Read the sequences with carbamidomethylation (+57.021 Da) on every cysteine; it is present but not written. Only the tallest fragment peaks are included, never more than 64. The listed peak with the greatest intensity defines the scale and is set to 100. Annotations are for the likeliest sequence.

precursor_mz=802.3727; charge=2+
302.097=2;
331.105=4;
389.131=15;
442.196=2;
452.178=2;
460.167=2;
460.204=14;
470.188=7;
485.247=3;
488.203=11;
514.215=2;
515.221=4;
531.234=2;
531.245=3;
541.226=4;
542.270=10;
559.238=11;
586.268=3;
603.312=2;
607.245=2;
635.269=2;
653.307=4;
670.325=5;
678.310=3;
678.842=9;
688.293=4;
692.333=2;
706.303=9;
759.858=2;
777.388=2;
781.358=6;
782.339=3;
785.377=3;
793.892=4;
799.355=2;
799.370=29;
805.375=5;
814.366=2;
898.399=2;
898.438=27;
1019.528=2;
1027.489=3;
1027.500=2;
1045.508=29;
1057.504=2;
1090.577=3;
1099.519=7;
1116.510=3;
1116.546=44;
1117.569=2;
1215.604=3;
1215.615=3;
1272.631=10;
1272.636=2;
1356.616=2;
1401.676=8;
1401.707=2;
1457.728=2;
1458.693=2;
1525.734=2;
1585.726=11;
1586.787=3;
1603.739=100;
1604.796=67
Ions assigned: 485.247 -> y4, 542.270 -> y5, 670.325 -> y6, 799.370 -> y7, 898.438 -> y8, 1045.508 -> y9, 1116.546 -> y10, 1215.615 -> y11, 1272.631 -> y12, 1401.676 -> y13, 389.131 -> b4, 488.203 -> b5, 559.238 -> b6, 706.303 -> b7, 805.375 -> b8, 653.307 -> y6-NH3, 781.358 -> y7-H2O, 782.339 -> y7-NH3, 1027.500 -> y9-H2O, 1099.519 -> y10-NH3, 692.333 -> y13-H2O++, 470.188 -> b5-H2O, 541.226 -> b6-H2O, 688.293 -> b7-H2O, 460.204 -> a5, 531.245 -> a6, 678.310 -> a7, 1603.739 -> p, 302.097 -> DEG internal
Candidate: SDEGVAFVEQGSNHK, probability 99%
Modifications: none
Elemental formula: C67H102N20O26
Precursor mass error: +2.1 ppm
Bond coverage: 10 of 14
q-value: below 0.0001
From protein: DUF4843 domain-containing protein (D1632_03605, A0A3M7LHJ0)
Location: 37-51
Measured neutral mass: 1602.731 Da

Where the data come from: The sample under study is from Chryseobacterium nematophagum. Overnight culture supernatants were filtered and proteins precipitated with TCA, then digested with trypsin by FASP. Peptides were run by nanoLC on a C18 Aurora column coupled to a timsTOF HT in DDA-PASEF mode. The digest was prepared with trypsin. MS/MS acquired on timsTOF HT.